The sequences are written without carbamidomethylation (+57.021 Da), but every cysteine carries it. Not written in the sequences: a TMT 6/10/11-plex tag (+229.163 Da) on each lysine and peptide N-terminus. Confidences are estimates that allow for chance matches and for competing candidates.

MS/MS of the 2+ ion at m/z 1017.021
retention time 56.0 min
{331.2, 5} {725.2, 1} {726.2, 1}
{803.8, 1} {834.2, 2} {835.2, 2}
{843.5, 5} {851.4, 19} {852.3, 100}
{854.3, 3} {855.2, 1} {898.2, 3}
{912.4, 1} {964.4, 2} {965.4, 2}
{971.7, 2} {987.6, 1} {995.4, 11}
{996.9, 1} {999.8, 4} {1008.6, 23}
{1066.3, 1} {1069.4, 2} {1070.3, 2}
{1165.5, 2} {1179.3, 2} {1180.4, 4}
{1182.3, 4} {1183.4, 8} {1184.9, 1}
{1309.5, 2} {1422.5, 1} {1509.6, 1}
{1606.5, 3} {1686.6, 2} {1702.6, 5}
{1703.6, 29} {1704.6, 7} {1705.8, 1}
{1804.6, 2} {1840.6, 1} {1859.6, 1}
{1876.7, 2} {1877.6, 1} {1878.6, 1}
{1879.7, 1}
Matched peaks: 851.4 -> y6, 1702.6 -> y14, 852.3 -> y14 2+, 331.2 -> b1, 854.3 -> b6, 1182.3 -> b9, 855.2 -> b6 iso1
Best match: TPPSLENTLPQCYQR
Reliability: fairly high
Modified residues: only the fixed ones; Calculated monoisotopic mass: 2032.0251 Da; Protein: Zinc transporter 7 (Slc30a7, Q9JKN1); Protein positions: 299-313; Protein's organism: Mus musculus; Neutral mass: 2032.027 Da; Stretches of unproven order: P2-E6, N7-L9, P10-R15

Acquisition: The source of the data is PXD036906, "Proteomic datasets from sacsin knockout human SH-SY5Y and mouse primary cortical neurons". The sample comes from Mus musculus. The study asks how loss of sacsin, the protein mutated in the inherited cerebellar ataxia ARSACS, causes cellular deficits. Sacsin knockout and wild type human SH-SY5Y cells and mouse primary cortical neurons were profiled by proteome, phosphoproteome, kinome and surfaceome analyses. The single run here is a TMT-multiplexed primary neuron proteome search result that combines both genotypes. Digestion of the proteins employed trypsin. Frag. method: CID. Fragment tolerance: 0.5 m/z.